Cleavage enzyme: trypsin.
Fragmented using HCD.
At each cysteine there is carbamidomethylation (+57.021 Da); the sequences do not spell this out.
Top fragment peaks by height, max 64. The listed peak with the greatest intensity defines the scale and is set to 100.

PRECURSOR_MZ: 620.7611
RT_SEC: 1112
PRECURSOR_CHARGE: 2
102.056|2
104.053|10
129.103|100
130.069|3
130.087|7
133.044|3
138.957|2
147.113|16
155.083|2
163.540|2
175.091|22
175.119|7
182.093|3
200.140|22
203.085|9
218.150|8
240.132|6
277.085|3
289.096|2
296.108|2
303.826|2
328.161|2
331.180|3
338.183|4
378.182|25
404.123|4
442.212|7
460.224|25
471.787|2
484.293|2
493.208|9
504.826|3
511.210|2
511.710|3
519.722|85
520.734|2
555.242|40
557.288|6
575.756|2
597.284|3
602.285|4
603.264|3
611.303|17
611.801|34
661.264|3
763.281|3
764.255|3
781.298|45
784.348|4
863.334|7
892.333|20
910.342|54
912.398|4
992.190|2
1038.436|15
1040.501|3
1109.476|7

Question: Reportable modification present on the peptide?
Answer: No, nothing to report.

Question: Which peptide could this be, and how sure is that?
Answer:
- MAKECGADCAK	99%

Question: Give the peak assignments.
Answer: 129.10 y1-H2O, 519.72 y9^2+, 910.34 y8, 781.30 y7, 555.24 y10^2+, 460.22 b4, 378.18 y3, 175.09 a2, 200.14 y2-H2O, 892.33 y8-H2O, 147.11 y1, 1038.44 y9, 104.05 imm(M), 493.21 y4, 203.09 b2, 218.15 y2, 1109.48 y10, 863.33 b8, 442.21 b4-H2O, 130.09 y1-NH3, 404.12 CGAD internal, 133.04 imm(C(cam)), 331.18 b3, 763.28 y7-H2O, 511.21 y9-NH3^2+, 102.06 imm(E), 289.10 CGA internal

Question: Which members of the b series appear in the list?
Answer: b2, b3, b4 and b8.

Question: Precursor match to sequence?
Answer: By calculation the m/z is 620.7596, which means an error of +2.4 ppm.

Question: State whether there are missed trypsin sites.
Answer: Yes; the enzyme missed 1, after K3.

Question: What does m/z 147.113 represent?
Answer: m/z 147.113 represents y1, namely the last residue (K), charge 1+.